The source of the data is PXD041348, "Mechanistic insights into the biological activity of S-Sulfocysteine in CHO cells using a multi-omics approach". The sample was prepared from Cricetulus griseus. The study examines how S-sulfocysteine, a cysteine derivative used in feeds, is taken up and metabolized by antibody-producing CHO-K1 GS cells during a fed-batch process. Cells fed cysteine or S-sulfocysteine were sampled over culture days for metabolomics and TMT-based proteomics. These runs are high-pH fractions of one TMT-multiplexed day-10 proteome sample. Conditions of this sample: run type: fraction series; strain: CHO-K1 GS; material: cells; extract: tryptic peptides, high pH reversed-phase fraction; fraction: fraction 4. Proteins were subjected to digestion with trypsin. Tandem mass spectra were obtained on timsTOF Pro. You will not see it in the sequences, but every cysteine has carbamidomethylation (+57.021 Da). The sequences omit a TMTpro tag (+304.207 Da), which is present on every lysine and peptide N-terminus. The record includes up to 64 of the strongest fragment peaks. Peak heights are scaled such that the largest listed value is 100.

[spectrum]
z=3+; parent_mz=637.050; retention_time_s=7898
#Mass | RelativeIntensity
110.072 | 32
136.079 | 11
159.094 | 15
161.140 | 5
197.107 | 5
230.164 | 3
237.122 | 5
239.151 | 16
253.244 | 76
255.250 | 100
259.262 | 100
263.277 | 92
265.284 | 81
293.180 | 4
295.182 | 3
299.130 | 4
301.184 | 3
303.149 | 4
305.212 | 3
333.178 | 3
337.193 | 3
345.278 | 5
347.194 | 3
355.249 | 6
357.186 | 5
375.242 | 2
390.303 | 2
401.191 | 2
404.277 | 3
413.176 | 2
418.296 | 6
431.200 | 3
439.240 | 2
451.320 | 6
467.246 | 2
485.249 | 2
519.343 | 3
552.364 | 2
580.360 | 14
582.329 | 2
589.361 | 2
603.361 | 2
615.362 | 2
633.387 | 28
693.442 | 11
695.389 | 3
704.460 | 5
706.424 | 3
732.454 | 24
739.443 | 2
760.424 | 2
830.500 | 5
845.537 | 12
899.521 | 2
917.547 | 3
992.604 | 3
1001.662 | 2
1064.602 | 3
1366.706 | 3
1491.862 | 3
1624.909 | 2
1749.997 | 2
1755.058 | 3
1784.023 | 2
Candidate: ITNVLFSHLEK
Probability: 99%
Monoisotopic mass: 1908.1330 Da
Matched intensity: 21%
Cleavages seen: 10 of 10
From protein: RNA polymerase II-associated protein 3 (Rpap3, A0A061IKA8)
Residues: 634-644
Species: Cricetulus griseus
Observed mass: 1908.128 Da
Order taken from the database: none
Identified fragments: imm H (110.072) | whole tag (305.212) | a1 (390.303) | b1 (418.296) | y1 (451.320) | internal-LFSH (485.249) | b2 (519.343) | y2 (580.360) | b3 (633.387) | y3 (693.442) | a4 (704.460) | b4 (732.454) | y4 (830.500) | b5 (845.537) | y5-H2O (899.521) | b6 (992.604) | y6 (1064.602)